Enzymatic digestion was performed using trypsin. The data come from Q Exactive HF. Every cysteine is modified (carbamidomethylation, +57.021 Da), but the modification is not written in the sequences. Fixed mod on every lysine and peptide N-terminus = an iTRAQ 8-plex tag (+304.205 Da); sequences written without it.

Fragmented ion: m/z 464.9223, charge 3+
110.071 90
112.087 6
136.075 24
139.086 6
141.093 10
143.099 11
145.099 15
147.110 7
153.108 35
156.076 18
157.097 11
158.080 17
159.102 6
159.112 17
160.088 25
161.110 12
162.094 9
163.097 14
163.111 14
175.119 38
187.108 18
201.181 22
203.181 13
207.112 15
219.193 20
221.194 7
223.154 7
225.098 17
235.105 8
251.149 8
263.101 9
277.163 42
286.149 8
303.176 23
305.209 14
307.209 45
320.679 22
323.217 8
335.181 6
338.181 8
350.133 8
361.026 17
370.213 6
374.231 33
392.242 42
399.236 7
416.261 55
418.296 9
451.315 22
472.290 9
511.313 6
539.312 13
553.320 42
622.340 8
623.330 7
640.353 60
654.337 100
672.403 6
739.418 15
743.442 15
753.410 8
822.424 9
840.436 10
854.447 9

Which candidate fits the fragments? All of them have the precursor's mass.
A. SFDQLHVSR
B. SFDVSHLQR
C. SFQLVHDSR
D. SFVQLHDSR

SFDVSHLQR (B). Ion matches (b and y): 7 for A, 15 for B, 4 for C and 4 for D.

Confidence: 0.99
Labelled peaks: 654.337 is b(3), 110.071 is H immonium, 640.353 is y(5), 416.261 is y(3), 392.242 is b(1), 277.163 is y(4)²⁺, 553.320 is y(4), 175.119 is y(1), 303.176 is y(2), 320.679 is y(5)²⁺, 187.108 is internal VS, 159.112 is internal VS-CO, 225.098 is internal SH, 739.418 is y(6), 539.312 is b(2), 840.436 is b(5), 263.101 is internal FD, 854.447 is y(7), 822.424 is b(5)-H2O, 338.181 is internal SHL, 286.149 is y(2)-NH3, 251.149 is internal HL, 753.410 is b(4), 235.105 is internal FD-CO, 622.340 is y(5)-H2O, 399.236 is y(3)-NH3, 623.330 is y(5)-NH3, 223.154 is internal HL-CO, 370.213 is y(6)²⁺, 112.087 is R-NH3 immonium, 511.313 is a(2)